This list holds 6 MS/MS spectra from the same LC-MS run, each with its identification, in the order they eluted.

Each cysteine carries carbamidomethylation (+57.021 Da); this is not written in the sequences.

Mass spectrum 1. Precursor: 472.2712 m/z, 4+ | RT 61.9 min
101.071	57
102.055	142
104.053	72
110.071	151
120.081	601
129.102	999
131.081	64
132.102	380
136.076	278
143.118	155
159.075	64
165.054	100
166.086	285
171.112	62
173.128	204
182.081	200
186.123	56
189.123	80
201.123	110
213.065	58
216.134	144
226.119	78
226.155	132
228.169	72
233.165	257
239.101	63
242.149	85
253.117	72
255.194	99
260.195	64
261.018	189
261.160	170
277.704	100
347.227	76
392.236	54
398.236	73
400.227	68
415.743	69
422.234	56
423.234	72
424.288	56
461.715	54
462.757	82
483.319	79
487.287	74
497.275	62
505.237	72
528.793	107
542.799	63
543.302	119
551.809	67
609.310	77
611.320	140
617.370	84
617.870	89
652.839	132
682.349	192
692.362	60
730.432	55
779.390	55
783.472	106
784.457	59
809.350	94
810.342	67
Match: IKQLVSDEDKAQLASKL (0.99)
Monoisotopic mass: 1885.0520 Da
Matched intensity: 22%
Peak assignments: 101.071 immonium Q; 102.055 immonium E; 132.102 y1; 201.123 y4-NH3++; 233.165 b4-H2O++; 260.195 y2; 347.227 y3; 483.319 b4; 487.287 y9++; 542.799 y10-H2O++; 543.302 y10-NH3++; 551.809 y10++; 609.310 y11++; 652.839 y12++; 730.432 y7; 784.457 b7

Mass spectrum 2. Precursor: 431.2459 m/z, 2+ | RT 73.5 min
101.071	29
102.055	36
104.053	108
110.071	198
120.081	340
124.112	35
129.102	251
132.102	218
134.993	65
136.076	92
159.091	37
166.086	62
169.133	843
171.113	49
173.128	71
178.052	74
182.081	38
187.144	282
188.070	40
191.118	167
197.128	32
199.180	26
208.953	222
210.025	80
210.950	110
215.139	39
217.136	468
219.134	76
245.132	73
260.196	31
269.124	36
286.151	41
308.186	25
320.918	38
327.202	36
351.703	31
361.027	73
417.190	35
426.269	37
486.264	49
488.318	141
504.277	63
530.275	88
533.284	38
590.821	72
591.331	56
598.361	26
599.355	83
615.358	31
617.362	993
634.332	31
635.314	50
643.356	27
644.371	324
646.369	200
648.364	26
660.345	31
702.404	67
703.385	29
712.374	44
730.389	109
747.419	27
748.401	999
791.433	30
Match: LMERLSL (0.99)
Monoisotopic mass: 860.4790 Da
Matched intensity: 44%
Peak assignments: 102.055 immonium E; 104.053 immonium M; 132.102 y1; 217.136 a2; 219.134 y2; 245.132 b2; 286.151 int ER; 417.190 int MER; 486.264 int ERLS; 488.318 y4; 530.275 b4; 599.355 y5-H2O; 617.362 y5; 643.356 b5; 712.374 b6-H2O; 730.389 b6; 748.401 y6

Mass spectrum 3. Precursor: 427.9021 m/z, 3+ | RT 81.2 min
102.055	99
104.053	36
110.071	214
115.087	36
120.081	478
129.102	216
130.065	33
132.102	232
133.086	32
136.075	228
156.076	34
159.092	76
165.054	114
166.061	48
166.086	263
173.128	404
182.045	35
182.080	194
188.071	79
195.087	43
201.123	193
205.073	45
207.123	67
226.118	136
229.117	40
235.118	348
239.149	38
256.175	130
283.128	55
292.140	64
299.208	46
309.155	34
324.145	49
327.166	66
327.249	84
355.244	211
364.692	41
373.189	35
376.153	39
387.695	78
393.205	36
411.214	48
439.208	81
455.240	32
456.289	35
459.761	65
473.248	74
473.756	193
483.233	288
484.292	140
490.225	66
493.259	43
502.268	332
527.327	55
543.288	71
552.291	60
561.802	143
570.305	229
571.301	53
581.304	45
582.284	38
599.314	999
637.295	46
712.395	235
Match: RVVEDLPHGFL (0.99)
Monoisotopic mass: 1280.6877 Da
Matched intensity: 58%
Peak assignments: 102.055 immonium E; 110.071 immonium H; 120.081 b2-NH3++; 132.102 y1; 195.087 int HG; 201.123 int VE-CO; 207.123 int PH-CO; 229.117 int VE; 235.118 int PH; 239.149 b2-NH3; 256.175 b2; 292.140 int PHG; 327.249 a3; 355.244 b3; 439.208 int PHGF; 455.240 y4-H2O; 456.289 a4; 473.248 y4; 473.756 b8++; 484.292 b4; 493.259 b9-H2O++; 502.268 b9++; 570.305 y5; 581.304 b5-H2O; 582.284 b5-NH3; 599.314 b5; 712.395 b6

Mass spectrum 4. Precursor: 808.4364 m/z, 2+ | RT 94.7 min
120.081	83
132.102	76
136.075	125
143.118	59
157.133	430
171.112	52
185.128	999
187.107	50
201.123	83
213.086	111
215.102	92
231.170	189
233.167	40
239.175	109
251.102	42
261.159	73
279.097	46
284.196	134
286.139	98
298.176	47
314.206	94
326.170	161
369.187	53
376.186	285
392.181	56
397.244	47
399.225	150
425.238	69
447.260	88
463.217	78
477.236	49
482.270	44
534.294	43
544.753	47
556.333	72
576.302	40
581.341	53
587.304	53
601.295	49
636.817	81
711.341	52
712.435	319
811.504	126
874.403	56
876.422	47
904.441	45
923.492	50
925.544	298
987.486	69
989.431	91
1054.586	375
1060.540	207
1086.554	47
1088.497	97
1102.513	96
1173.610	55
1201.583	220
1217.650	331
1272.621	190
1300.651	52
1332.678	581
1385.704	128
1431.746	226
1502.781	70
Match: LAVDYENVRPDIVL (0.99)
Monoisotopic mass: 1614.8617 Da
Matched intensity: 72%
Peak assignments: 132.102 y1; 136.075 immonium Y; 143.118 int AV-CO; 157.133 a2; 171.112 int AV; 185.128 b2; 187.107 int VD-CO; 213.086 int PD; 215.102 int VD; 231.170 y2; 251.102 int DY-CO; 279.097 int DY; 284.196 b3; 286.139 int AVD; 326.170 int PDI; 369.187 int RPD; 399.225 b4; 425.238 int PDIV; 482.270 int RPDI; 556.333 y5; 636.817 b11++; 712.435 y6; 811.504 y7; 904.441 b8; 925.544 y8; 1054.586 y9; 1060.540 b9; 1217.650 y10; 1272.621 b11; 1332.678 y11; 1385.704 b12; 1431.746 y12; 1502.781 y13

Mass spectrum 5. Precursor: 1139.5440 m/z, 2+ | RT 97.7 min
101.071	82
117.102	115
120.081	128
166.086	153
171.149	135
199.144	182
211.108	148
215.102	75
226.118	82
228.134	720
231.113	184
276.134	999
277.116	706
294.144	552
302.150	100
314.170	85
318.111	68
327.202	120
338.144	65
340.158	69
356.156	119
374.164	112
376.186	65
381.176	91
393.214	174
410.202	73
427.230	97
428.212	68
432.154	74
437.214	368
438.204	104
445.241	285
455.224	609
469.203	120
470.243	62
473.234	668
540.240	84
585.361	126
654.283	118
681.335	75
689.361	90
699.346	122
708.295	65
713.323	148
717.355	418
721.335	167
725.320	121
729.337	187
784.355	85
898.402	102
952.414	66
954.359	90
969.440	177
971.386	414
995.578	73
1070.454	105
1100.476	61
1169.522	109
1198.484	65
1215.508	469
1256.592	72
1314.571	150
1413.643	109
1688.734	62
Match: AGSTGVPFPQNEANAMDVVVQF (0.90)
Monoisotopic mass: 2277.0736 Da
Matched intensity: 53%
Peak assignments: 101.071 a2; 120.081 immonium F; 166.086 y1; 276.134 y2-H2O; 277.116 y2-NH3; 294.144 y2; 314.170 int DVV; 318.111 int AMD; 327.202 int VVQ; 340.158 int PQN; 356.156 b5-H2O; 374.164 b5; 376.186 y3-NH3; 393.214 y3; 432.154 int NAMD; 445.241 a6; 455.224 b6-H2O; 469.203 int PQNE; 473.234 b6; 540.240 int PQNEA; 654.283 int PQNEAN; 689.361 a8; 699.346 b8-H2O; 713.323 int PFPQNE; 717.355 b8; 1256.592 b13

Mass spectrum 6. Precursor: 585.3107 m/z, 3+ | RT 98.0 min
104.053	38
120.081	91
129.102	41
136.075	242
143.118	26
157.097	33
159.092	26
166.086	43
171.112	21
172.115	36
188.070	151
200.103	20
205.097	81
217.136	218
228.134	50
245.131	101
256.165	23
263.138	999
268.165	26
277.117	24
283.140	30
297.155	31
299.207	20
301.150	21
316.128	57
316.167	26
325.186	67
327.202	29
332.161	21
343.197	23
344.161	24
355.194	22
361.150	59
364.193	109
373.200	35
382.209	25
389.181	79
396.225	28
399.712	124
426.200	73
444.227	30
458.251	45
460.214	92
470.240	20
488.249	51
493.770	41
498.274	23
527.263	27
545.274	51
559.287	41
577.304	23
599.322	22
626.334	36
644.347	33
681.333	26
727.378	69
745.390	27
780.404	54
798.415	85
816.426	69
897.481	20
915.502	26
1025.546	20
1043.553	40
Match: MIAQTVTAVAGVVSYPF (0.99)
Monoisotopic mass: 1752.9120 Da
Matched intensity: 64%
Peak assignments: 104.053 immonium M; 120.081 immonium F; 129.102 int GV-CO; 136.075 immonium Y; 143.118 int AV-CO; 157.097 int GV; 166.086 y1; 171.112 int AV; 200.103 int AQ; 217.136 a2; 228.134 int VAG; 245.131 b2; 256.165 int GVV; 263.138 y2; 283.140 int AQT-H2O; 301.150 int AQT; 316.167 b3; 327.202 int VAGV; 343.197 int TAVA; 426.200 y3; 444.227 b4; 527.263 b5-H2O; 545.274 b5; 626.334 b6-H2O; 644.347 b6; 727.378 b7-H2O; 745.390 b7; 798.415 b8-H2O; 816.426 b8; 897.481 b9-H2O; 915.502 b9; 1025.546 b11-H2O; 1043.553 b11

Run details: organism=Homo sapiens. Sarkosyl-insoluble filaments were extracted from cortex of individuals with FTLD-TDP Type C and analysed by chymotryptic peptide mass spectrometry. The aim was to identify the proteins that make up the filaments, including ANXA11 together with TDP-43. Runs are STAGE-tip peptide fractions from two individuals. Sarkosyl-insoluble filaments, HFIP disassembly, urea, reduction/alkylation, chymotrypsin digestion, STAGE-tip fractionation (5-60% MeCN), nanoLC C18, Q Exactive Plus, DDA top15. The sample: material: prefrontal cortex, sarkosyl-insoluble filament extract; clinical group: FTLD-TDP type C; extract: sarkosyl-insoluble, chymotrypsin digest; fraction: 4. The peptides result from digestion with chymotrypsin. Fragmentation by HCD; spectra measured on Q Exactive Plus.